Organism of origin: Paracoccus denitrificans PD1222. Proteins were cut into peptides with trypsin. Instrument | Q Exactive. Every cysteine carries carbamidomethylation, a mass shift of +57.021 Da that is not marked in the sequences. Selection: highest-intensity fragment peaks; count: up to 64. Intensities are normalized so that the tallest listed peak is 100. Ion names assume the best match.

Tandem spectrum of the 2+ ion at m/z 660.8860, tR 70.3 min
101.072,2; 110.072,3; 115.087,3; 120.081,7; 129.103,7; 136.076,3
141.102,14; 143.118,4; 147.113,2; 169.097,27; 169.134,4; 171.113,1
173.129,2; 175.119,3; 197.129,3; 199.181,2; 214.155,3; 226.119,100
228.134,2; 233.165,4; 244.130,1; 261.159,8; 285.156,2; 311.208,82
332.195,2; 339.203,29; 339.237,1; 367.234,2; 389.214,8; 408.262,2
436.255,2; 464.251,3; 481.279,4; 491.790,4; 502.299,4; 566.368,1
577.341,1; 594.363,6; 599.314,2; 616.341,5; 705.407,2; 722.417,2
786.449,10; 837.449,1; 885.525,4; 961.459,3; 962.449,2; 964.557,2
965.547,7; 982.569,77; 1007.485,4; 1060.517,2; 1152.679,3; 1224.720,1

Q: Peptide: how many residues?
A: A total of 14 residues.

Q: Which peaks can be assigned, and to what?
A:
* 147.113 = y1
* 261.159 = y2
* 332.195 = y3
* 389.214 = y4
* 502.299 = y5
* 616.341 = y6
* 786.449 = y8
* 885.525 = y9
* 982.569 = y10
* 491.790 = y10(2+)
* 1152.679 = y12
* 169.097 = b2
* 226.119 = b3
* 339.203 = b4
* 436.255 = b5
* 129.103 = y1-H2O
* 244.130 = y2-NH3
* 599.314 = y6-NH3
* 965.547 = y10-NH3
* 141.102 = a2
* 311.208 = a4
* 408.262 = a5
* 143.118 = internal-GI-CO
* 169.134 = internal-PV-CO
* 171.113 = internal-GI
* 197.129 = internal-PV
* 228.134 = internal-LN
* 285.156 = internal-GLN
* 367.234 = internal-GIPV
* 481.279 = internal-PVGLN
* 594.363 = internal-PVGLNI

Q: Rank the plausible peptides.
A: PAGIPVGLNIGANK
Chance of being right: 0.99

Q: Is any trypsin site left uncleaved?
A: No site was missed.

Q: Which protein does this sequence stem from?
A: Dihydroorotate dehydrogenase (quinone) (Pden_2884, A1B624), residues 131 to 144.